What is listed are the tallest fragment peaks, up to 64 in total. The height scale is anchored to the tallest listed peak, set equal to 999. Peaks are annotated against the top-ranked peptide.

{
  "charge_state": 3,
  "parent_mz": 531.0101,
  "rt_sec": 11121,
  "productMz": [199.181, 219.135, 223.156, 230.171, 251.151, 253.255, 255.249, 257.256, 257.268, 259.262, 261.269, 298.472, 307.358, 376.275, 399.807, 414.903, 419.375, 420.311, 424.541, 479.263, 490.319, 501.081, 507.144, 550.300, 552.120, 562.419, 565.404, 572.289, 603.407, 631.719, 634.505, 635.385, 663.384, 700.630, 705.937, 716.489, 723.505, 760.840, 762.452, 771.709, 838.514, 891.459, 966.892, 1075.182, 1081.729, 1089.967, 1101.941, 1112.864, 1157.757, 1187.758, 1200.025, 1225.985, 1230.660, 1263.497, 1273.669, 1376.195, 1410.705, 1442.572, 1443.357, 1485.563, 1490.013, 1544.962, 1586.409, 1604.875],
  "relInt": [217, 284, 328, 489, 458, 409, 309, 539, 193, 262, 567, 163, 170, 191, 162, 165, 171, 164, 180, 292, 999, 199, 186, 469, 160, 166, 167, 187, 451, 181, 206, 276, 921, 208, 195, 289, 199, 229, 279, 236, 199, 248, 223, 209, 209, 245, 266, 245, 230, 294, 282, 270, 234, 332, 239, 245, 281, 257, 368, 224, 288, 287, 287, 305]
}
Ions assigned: 376.275 y1 +K[+229.1629], 490.319 y2 +N, 603.407 y3 +I, 716.489 y4 +L, 251.151 b2 +HL, 479.263 b4 +LD, 550.300 b5 +A, 663.384 b6 +L, 762.452 b7 +V, 223.156 a2, 635.385 a6, 230.171 intact tag
Proposed sequence: HLLDALVLLINK[+229.1629], 0.95
Chemical formula: C72[13C]4H132N17[15N]O18 | Calculated mass: 1590.0072 Da | Backbone bonds with an ion: 9 of 11 | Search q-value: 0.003 | Protein match: Cofilin (MGAL_10B014486, A0A8B6CVU1) | Residues: 28-39 | Taxon: Mytilus galloprovincialis | Measured neutral mass: 1590.008 Da

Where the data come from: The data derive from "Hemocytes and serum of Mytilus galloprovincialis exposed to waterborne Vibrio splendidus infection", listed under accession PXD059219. The sample material stems from Mytilus galloprovincialis. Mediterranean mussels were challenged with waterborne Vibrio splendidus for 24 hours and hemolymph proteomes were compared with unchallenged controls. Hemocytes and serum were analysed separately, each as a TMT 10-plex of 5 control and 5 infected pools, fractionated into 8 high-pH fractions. Sample details: run type: fraction series; material: hemocytes; tmt mix: 5 control and 5 Vibrio splendidus infected pools; fraction: high pH fraction 8. The protease used was trypsin. The mass spectrometer was LTQ Orbitrap Elite.